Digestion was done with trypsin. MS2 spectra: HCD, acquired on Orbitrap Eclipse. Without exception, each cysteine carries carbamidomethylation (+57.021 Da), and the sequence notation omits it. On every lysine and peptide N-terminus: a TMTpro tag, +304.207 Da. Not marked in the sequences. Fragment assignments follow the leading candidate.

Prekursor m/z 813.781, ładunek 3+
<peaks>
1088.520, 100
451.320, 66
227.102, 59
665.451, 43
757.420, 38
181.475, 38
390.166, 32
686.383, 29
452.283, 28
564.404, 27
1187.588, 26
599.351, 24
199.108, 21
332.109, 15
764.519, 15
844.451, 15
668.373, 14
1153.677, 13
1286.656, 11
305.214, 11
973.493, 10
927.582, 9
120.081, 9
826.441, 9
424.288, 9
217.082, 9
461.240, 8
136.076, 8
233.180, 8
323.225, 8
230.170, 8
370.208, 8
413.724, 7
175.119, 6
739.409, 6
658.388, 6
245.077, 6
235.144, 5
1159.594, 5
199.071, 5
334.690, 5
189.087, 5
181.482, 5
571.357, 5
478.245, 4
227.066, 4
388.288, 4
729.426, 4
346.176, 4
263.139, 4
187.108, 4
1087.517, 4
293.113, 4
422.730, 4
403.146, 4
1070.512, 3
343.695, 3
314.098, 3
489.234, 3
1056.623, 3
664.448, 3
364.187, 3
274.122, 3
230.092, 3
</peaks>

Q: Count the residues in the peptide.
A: A total of 16 residues.

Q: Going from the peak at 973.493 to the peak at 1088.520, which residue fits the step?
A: Delta = 115.027; match: aspartate (D) (residue mass 115.027).

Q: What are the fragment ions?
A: 120.081 -> imm(F), 136.076 -> imm(Y), 189.087 -> internal SE-CO, 199.071 -> internal SE-H2O, 199.108 -> internal PE-CO, 217.082 -> internal SE, 227.066 -> internal ED-H2O, 227.102 -> internal PE, 235.144 -> internal YV-CO, 245.077 -> internal ED, 263.139 -> internal YV, 293.113 -> internal EY, 305.214 -> cleaved tag, 314.098 -> internal SED-H2O, 332.109 -> internal SED, 346.176 -> internal YVT-H2O, 364.187 -> internal YVT, 390.166 -> internal PEY, 403.146 -> internal ASED, 424.288 -> a1, 451.320 -> y1, 452.283 -> b1, 489.234 -> internal VPEY, 564.404 -> y2, 571.357 -> a2, 599.351 -> b2, 658.388 -> a3, 665.451 -> y3, 668.373 -> b3-H2O, 686.383 -> b3, 729.426 -> a4, 739.409 -> b4-H2O, 757.420 -> b4, 764.519 -> y4, 826.441 -> b5-H2O, 844.451 -> b5, 927.582 -> y5, 973.493 -> b6, 1056.623 -> y6, 1070.512 -> b7-H2O, 1088.520 -> b7, 1153.677 -> y7, 1159.594 -> a8, 1187.588 -> b8, 1286.656 -> b9

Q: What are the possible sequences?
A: FFSASEDVVPEYVTLK
Confidence: 0.99

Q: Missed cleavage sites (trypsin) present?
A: No.

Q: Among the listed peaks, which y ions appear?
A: y1, y2, y3, y4, y5, y6 and y7.

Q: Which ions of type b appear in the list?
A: b1, b2, b3, b4, b5, b6, b7, b8 and b9.